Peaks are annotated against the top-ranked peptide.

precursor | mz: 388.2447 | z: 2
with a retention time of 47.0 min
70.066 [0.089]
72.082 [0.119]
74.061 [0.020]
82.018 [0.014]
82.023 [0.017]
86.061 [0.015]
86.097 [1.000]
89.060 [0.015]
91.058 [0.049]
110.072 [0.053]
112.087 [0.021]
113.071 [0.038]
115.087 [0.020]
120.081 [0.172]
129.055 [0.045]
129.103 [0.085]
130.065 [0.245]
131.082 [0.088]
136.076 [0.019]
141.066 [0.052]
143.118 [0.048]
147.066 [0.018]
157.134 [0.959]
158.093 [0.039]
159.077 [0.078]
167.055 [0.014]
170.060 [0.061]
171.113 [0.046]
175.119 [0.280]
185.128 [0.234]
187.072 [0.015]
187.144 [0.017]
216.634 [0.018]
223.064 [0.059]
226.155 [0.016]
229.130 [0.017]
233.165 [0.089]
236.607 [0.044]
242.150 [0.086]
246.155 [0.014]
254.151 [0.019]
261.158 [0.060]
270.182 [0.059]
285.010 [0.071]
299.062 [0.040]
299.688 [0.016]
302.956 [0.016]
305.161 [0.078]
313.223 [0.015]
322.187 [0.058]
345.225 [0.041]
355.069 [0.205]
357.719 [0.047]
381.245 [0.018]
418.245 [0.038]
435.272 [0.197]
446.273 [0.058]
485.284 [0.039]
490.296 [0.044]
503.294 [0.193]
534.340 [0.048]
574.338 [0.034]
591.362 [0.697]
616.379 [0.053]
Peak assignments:
175.12 y1
322.19 y2
435.27 y3
534.34 y4
591.36 y5
185.13 b2
242.15 b3
158.09 y1-NH3
305.16 y2-NH3
418.25 y3-NH3
574.34 y5-NH3
157.13 a2
143.12 internal LG-CO
171.11 internal LG
233.17 internal LF-CO
261.16 internal LF
270.18 internal LGV
72.08 V immonium
86.10 L/I immonium
112.09 R-NH3 immonium
120.08 F immonium
Top hit: ALGVLFR
Conf.: almost certain, 99%
Close rivals: -
Modifications: none | Elemental formula: C37H62N10O8 | Backbone bonds with an ion: 5 of 6 | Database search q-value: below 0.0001 | From protein: Amidinotransferase (FRAAL4324, Q0RHQ8) | Protein's organism: Frankia alni | Observed mass: 774.475 Da

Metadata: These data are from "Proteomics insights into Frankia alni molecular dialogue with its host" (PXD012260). The origin of the sample is Frankia alni ACN14a. Experimental condition: strain: ACN14a. The protein sample was treated with trypsin for digestion. Measurements were performed with Q Exactive as the instrument.